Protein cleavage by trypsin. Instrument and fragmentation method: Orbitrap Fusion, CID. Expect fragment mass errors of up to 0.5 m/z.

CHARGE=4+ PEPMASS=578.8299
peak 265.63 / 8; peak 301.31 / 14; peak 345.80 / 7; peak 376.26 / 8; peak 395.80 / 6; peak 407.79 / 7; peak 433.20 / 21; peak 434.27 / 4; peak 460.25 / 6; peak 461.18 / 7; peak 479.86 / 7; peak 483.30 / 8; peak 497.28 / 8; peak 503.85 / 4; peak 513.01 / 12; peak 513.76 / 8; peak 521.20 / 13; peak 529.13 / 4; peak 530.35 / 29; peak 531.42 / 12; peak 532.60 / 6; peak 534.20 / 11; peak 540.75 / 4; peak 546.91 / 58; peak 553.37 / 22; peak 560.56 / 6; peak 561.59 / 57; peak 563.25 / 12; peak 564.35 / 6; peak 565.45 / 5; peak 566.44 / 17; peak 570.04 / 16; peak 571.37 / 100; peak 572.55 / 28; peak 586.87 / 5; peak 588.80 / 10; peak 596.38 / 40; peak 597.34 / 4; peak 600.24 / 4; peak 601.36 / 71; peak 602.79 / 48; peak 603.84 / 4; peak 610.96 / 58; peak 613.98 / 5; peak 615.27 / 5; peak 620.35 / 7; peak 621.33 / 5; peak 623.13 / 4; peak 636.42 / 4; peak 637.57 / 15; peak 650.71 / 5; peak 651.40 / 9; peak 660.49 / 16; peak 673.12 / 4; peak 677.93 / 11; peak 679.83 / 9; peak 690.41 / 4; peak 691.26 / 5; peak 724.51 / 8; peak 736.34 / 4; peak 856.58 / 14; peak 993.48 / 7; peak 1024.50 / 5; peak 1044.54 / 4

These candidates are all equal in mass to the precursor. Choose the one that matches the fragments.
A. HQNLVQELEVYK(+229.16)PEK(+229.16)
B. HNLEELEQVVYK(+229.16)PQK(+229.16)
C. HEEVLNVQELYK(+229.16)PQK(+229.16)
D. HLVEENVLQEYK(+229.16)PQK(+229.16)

Answer: B
Matched ions (b and y): 11 for A, 23 for B, 13 for C and 14 for D.

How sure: 0.99
Fragment assignments: y3^2+ at 301.31, y1 at 376.26, b7^2+ at 433.20, y4^2+ at 479.86, b8^2+ at 497.28, b9^2+ at 546.91, y5^2+ at 561.59, b12^3+ at 571.37, b10^2+ at 596.38, y3 at 601.36, y6^2+ at 610.96, b5 at 623.13, y7^2+ at 660.49, b11^2+ at 677.93, y8^2+ at 724.51, b6 at 736.34, b12^2+ at 856.58, b8 at 993.48